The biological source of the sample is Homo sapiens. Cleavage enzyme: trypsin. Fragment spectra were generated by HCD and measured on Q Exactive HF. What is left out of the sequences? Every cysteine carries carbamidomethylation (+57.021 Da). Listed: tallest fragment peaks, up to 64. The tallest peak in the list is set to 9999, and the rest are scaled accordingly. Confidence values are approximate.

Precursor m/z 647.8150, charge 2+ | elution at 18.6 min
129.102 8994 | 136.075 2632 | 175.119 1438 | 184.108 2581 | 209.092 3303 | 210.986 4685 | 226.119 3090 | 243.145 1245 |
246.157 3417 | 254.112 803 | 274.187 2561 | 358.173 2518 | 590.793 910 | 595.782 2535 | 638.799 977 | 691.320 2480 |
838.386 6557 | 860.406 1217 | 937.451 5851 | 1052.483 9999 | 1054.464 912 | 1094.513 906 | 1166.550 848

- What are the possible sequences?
  NKDVFQCEVR
Reliability: 0.99

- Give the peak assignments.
  175.119 y1
226.119 b2-17
243.145 b2
274.187 y2
358.173 b3
590.793 y9(2+)
691.320 y5
838.386 y6
937.451 y7
1052.483 y8

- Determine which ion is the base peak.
  The identity of the m/z 1052.483 peak is y8: the last 8 residues (DVFQCEVR), charge 1+.

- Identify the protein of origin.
  Glia-derived nexin (SERPINE2, P07093), residues 130 to 139.